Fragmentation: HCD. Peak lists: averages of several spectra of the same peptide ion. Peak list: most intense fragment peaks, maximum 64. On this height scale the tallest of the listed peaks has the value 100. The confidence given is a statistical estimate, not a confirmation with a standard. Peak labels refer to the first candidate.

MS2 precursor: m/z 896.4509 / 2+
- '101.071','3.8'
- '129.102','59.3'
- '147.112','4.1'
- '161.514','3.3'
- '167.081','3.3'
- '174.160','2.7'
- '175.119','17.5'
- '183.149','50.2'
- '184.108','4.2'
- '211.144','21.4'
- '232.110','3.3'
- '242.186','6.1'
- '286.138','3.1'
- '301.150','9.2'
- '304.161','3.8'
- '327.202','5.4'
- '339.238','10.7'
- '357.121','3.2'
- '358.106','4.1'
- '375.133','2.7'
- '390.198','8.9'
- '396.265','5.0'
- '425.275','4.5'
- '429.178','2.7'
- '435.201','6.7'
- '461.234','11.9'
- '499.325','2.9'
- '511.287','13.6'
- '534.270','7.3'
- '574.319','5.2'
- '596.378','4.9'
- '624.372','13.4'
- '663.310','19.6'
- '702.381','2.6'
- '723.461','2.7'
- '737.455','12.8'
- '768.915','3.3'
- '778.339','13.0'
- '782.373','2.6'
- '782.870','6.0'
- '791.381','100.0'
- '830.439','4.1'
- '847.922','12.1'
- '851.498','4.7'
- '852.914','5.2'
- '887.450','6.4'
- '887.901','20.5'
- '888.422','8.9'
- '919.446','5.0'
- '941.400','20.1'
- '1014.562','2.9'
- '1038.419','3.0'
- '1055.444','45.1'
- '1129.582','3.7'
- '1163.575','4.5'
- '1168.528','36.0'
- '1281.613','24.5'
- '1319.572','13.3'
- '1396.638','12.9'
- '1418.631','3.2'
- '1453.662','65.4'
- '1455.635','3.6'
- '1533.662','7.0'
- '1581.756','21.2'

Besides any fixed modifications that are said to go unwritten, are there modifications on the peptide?
No reportable modification.

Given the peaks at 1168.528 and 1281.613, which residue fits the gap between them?
The distance between the peaks is 113.085, which fits the residue mass of leucine or isoleucine (L/I), 113.084.

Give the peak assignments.
y(1) 175.119, a(2) 183.149, b(2) 211.144, int IK 242.186, int GDL 286.138, int KGD 301.150, y(2) 304.161, b(3) 339.238, y(3) 435.201, b(5) 511.287, y(4) 534.270, a(6) 596.378, b(6) 624.372, y(5) 663.310, b(7) 737.455, y(6) 778.339, y(13)-H2O 2+ 782.373, y(13)-NH3 2+ 782.870, y(13) 2+ 791.381, y(14) 2+ 847.922, b(8) 851.498, prec-H2O 2+ 887.450, y(7) 941.400, b(9) 1014.562, y(8)-NH3 1038.419, y(8) 1055.444, b(10) 1129.582, y(9) 1168.528, y(10) 1281.613, y(11) 1396.638, y(12) 1453.662, y(13) 1581.756

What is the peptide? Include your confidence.
PIKGDLLNYDEVMER
ID confidence: 0.99

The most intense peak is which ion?
The peak at m/z 791.381 is the ion y(13) 2+, which here means the last 13 residues (KGDLLNYDEVMER), charge 2+.